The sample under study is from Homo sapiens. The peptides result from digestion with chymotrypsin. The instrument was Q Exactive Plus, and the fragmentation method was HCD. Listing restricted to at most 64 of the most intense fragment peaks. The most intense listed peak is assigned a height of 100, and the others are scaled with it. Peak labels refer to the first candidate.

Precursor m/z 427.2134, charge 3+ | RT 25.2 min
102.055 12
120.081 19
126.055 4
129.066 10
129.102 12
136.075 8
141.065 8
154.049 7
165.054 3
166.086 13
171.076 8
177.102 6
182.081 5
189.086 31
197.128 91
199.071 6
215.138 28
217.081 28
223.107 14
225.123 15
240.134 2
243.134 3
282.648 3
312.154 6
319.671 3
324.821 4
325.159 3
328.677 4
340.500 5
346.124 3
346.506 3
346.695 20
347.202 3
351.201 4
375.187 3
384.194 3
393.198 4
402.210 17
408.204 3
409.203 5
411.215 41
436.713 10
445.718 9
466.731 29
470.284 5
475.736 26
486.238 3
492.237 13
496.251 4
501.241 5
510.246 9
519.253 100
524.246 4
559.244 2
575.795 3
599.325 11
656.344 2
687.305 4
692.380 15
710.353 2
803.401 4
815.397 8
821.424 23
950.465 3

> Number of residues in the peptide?
It has 11 residues.

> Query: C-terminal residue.
Phenylalanine [F].

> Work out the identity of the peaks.
y9^2+ = 519.25, y7^2+ = 411.22, int SE-CO = 189.09, y8-H2O^2+ = 466.73, a2 = 215.14, int SE = 217.08, y8^2+ = 475.74, y7 = 821.42, y6^2+ = 346.70, immonium F = 120.08, y7-H2O^2+ = 402.21, b2-H2O = 225.12, y6 = 692.38, y2 = 223.11, y1 = 166.09, a1 = 102.06, y9-H2O^2+ = 510.25, b3-H2O = 312.15, int SE-H2O = 199.07, int GRQK = 470.28, y3 = 351.20, y9^3+ = 346.51, b2 = 243.13, int SEE = 346.12, y10^2+ = 575.80, y8 = 950.47, y4^2+ = 240.13

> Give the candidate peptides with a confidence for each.
1. ELSEEGRQKGF [99%]